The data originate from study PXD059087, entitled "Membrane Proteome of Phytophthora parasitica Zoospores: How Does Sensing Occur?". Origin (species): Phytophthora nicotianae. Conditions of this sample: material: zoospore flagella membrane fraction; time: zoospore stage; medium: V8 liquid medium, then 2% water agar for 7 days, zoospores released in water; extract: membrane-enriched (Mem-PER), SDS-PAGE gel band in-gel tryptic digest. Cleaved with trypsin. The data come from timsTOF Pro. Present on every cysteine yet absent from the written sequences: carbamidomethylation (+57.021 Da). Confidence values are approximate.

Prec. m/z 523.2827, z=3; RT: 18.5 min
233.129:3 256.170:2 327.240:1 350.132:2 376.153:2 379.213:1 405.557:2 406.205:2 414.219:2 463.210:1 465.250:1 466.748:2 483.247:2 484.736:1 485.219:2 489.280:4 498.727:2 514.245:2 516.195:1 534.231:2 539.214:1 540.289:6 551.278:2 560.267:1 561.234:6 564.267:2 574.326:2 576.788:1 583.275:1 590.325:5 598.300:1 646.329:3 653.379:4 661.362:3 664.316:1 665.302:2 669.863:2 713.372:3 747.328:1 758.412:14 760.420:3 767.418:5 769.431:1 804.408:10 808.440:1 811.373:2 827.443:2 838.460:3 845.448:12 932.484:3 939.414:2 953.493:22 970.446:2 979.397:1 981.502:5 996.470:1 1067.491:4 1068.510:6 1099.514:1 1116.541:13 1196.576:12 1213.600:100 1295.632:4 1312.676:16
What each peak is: {"b3": 256.170, "int. PYD": 376.153, "y5": 540.289, "int. PYDAN": 561.234, "y11-18^2+": 598.300, "y6": 653.379, "y13^2+": 713.372, "y7": 767.418, "y8": 838.460, "y9": 953.493, "y10-17": 1099.514, "y10": 1116.541, "y11-17": 1196.576, "y11": 1213.600, "y12-17": 1295.632, "y12": 1312.676}
Best hit: AALVPYDANIHNAAK
P(correct): 99%
Mods: none | Elemental formula: C70H110N20O21 | Matched intensity: 60% | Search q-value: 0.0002 | Precursor neutral mass: 1566.826 Da | Order not fixed by the main ion series: H11-K15